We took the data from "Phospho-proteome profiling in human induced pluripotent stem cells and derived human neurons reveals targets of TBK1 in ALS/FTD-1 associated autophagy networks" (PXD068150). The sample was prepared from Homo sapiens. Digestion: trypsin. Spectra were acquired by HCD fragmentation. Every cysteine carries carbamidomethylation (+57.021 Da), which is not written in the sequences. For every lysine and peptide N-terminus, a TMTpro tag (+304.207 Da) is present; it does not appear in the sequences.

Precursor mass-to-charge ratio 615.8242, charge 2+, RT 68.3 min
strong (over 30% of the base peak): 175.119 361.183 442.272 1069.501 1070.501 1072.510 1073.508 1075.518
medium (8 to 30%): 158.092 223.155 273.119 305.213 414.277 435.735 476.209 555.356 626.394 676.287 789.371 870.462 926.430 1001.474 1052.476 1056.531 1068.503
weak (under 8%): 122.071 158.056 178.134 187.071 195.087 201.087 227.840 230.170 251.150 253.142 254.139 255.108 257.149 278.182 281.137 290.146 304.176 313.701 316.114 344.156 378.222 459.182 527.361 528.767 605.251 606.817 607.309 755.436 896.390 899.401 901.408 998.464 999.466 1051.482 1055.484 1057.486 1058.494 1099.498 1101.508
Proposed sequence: HIAEDADR 0.99
Mods: only the fixed ones
Molecular formula: C45[13C]7H84N14[15N]2O18
Mass error: +1.1 ppm
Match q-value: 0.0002
Protein: Tropomyosin alpha-1 chain (TPM1, P09493)
Protein positions: 153-160
Organism: Homo sapiens
Order taken from the database: none
Fragment matches:
| m/z | ion |
|---|---|
| 175.119 | y1 |
| 361.183 | y3 |
| 442.272 | b1 |
| 870.462 | b5 |
| 789.371 | y7 |
| 476.209 | y4 |
| 414.277 | a1 |
| 676.287 | y6 |
| 1056.531 | b7 |
| 158.092 | y1-NH3 |
| 555.356 | b2 |
| 435.735 | b5²⁺ |
| 273.119 | y2-NH3 |
| 305.213 | cleaved tag |
| 626.394 | b3 |
| 755.436 | b4 |
| 316.114 | int. AED |
| 607.309 | p-NH3²⁺ |
| 344.156 | y3-NH3 |
| 201.087 | int. AE |
| 459.182 | y4-NH3 |
| 290.146 | y2 |
| 528.767 | b7²⁺ |
| 527.361 | a2 |
| 605.251 | y5 |
| 187.071 | int. DA |
| 606.817 | p-H2O²⁺ |
| 378.222 | b4²⁺ |